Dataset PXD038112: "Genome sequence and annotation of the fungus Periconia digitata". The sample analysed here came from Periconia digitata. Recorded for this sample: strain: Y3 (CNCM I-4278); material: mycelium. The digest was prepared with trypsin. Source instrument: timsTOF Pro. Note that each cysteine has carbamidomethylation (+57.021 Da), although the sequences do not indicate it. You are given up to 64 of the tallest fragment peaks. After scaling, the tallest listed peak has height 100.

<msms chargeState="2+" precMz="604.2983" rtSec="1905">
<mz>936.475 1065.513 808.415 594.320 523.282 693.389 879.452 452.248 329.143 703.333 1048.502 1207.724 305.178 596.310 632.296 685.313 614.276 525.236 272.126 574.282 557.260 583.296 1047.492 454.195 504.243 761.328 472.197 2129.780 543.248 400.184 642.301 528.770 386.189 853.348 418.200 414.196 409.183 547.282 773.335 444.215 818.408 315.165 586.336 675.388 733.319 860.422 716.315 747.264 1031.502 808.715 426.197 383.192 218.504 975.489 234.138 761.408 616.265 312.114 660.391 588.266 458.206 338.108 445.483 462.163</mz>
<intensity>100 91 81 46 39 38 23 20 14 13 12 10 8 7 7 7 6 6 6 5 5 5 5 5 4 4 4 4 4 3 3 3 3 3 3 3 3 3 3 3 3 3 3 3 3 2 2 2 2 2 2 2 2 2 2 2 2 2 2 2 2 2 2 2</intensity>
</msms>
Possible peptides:
1. (+43.01)-VEGADVAAFASK, 85%
2. something else, 15%
Elemental formula: C52H82N14O19
Matched intensity: 76%
Bond coverage: 9 of 11
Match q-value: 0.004
From protein: Glutamine synthetase (PDIGIT_LOCUS3313, A0A9W4XJ08)
Location: 357-368
Protein's organism: Periconia digitata
Neutral mass: 1206.582 Da
Order not shown by the fragments: A10-K12
Annotation:
b2: 272.126
y3: 305.178
b3: 329.143
b4: 400.184
y4: 452.248
y5: 523.282
y6: 594.320
b6: 614.276
y7-H2O: 675.388
b7: 685.313
y7: 693.389
y8: 808.415
y9: 879.452
y10: 936.475
y11-H2O: 1047.492
y11-NH3: 1048.502
y11: 1065.513